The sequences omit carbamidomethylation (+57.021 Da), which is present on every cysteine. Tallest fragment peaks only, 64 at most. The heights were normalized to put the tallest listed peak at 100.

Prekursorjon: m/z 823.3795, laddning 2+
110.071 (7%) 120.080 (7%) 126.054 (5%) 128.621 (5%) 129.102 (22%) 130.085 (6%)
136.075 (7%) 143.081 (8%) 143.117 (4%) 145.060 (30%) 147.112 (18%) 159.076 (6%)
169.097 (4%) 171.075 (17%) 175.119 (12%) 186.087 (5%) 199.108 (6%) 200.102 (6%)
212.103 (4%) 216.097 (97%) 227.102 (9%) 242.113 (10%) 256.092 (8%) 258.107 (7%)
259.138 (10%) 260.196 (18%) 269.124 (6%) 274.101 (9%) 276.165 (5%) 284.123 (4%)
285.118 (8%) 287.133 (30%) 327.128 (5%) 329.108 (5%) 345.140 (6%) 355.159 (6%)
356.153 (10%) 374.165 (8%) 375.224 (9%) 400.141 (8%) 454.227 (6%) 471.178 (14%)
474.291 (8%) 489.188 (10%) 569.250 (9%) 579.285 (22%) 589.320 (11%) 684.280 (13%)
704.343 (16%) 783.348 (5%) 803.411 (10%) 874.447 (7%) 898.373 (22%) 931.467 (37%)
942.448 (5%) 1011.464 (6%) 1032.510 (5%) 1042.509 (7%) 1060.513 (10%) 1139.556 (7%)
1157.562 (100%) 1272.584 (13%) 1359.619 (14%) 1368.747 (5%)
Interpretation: SGAASDPEGAVDDVDLK
P(correct): 0.99
Chemical formula: C67H108N18O30 | Explained intensity: 78% | Neutral mass: 1644.744 Da
Peaks accounted for:
  129.102 y1-H2O
  130.085 y1-NH3
  143.081 internal AA
  145.060 b2
  147.112 y1
  159.076 internal AS
  199.108 internal PE-CO
  200.102 internal GAA
  216.097 b3
  227.102 internal PE
  256.092 internal ASD-H2O
  258.107 internal EGA
  259.138 a4
  260.196 y2
  269.124 b4-H2O
  274.101 internal ASD
  284.123 internal PEG
  287.133 b4
  345.140 internal AASD
  355.159 internal PEGA
  356.153 b5-H2O
  374.165 b5
  375.224 y3
  454.227 internal PEGAV
  471.178 b6-H2O
  474.291 y4
  489.188 b6
  569.250 internal PEGAVD
  579.285 y11 2+
  589.320 y5
  704.343 y6
  803.411 y7
  874.447 y8
  931.467 y9
  1042.509 y10-H2O
  1060.513 y10
  1139.556 y11-H2O
  1157.562 y11
  1272.584 y12
  1359.619 y13

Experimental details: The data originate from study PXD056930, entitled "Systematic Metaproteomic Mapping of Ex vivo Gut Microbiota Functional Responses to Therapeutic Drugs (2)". Experimental condition: organism: human gut metagenome; material: feces (ex vivo cultured gut microbiota). Digested with trypsin. Spectra from Orbitrap Exploris 480, fragmentation method HCD.